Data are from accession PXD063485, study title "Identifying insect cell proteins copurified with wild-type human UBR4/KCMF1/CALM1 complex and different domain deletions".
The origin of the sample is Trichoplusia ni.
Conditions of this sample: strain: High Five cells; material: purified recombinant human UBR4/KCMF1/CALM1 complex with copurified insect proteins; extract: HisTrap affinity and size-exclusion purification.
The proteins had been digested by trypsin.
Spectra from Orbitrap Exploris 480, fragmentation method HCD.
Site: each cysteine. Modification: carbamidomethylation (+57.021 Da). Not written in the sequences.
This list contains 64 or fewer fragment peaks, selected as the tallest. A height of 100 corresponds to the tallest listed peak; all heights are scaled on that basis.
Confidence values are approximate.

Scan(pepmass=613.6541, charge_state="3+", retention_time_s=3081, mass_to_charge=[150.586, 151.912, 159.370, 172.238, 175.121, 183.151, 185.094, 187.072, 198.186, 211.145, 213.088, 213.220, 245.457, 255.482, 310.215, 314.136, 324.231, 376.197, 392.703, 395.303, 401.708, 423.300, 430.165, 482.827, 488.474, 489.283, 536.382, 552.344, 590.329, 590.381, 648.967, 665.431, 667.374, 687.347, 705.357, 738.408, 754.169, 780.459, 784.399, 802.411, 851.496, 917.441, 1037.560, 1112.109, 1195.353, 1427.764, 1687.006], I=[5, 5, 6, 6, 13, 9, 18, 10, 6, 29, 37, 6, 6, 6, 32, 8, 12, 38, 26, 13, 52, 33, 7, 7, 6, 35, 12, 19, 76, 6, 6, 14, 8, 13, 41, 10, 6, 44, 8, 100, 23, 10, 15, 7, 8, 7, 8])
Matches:
* IPLVLEDAADPDTLSNR: confident
PTMs: none | Precursor error: -0.9 ppm | Bonds covered: 14 of 16 | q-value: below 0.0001 | From protein: E3 ubiquitin-protein ligase (LOC113498820, A0A7E5W2M6) | Residues: 335-351 | Organism: Trichoplusia ni | Observed mass: 1837.940 Da | Order taken from the database: I1-P2, S15-N16
Annotation: y7 = 802.411, y5 = 590.329, y7^2+ = 401.708, b7 = 780.459, y6 = 705.357, y3 = 376.197, int(DP) = 213.088, y4 = 489.283, b4 = 423.300, int(PLV) = 310.215, b2 = 211.145, y7-H2O^2+ = 392.703, b8 = 851.496, int(PLVLE) = 552.344, int(DP-CO) = 185.094, b10 = 1037.560, b6 = 665.431, y6-H2O = 687.347, y1 = 175.121, a4 = 395.303, b5 = 536.382, b3 = 324.231, y8 = 917.441, int(DA) = 187.072, a2 = 183.151, int(PLVLED) = 667.374, y7-H2O = 784.399, int(PDT) = 314.136